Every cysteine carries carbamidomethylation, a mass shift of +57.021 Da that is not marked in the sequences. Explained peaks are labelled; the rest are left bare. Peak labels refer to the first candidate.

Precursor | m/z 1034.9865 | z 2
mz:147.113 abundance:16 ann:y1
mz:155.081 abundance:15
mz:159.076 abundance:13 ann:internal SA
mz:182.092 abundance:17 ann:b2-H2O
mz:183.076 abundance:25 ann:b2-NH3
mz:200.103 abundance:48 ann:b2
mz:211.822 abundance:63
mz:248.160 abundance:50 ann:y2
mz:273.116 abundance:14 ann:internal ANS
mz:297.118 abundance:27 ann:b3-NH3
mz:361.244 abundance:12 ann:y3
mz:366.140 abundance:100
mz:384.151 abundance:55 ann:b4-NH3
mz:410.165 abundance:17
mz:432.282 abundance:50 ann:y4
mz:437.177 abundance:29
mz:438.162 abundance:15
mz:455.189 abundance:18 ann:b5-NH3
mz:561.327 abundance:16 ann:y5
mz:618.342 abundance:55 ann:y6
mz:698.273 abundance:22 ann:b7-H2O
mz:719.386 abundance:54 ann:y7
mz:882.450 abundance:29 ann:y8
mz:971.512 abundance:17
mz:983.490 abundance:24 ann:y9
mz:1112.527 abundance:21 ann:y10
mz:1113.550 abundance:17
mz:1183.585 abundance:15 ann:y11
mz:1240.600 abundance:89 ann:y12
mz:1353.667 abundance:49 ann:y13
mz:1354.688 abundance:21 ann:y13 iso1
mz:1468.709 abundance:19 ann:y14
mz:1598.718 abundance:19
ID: QANSAEDLGAETYTGEAITK (99%)
Elemental formula: C86H137N23O36
Calculated mass: 2067.9597 Da
Mass error: -0.6 ppm
Share of listed intensity explained: 72%
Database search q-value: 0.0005
Measured neutral mass: 2067.958 Da

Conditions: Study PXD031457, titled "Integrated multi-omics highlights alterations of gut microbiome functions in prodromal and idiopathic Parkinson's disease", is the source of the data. Fecal proteins reduced (DTT), alkylated (iodoacetamide), SP3 bead clean-up, trypsin digestion, two peptide elution fractions; nanoLC on Acclaim PepMap C18 coupled via TriVersa NanoMate to Q Exactive HF, full MS 350-1550 m/z at 120,000 resolution, label-free. Sample details: organism: human gut metagenome; material: feces. Cleavage enzyme: trypsin. Instrument used: Q Exactive HF.